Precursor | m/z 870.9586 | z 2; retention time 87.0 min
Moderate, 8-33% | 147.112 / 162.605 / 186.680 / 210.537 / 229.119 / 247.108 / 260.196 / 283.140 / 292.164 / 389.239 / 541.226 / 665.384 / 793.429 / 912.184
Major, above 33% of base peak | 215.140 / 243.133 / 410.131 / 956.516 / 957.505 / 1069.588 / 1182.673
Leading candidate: IEDNSLLYQYLEIK (prob. 99%)
Elemental formula: C80H125N17O26; Theoretical neutral mass: 1739.8982 Da; Mass error: +2.6 ppm; Explained intensity: 51%; Cleavages seen: 7 of 13; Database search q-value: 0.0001
Labelled peaks:
147.112  y1
215.140  a2
243.133  b2
260.196  y2
389.239  y3
541.226  b5-H2O
665.384  y5
1069.588  y8
1182.673  y9

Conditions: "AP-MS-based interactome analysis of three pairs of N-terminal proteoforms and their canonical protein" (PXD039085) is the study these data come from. The sample was sourced from Homo sapiens. Recorded for this sample: strain: HEK293T; material: cells (anti-FLAG pull-down from lysate); treatment: bait PAIP1-FLAG canonical (full-length). The enzyme used for digestion was trypsin. MS2 spectra: HCD, acquired on Q Exactive HF.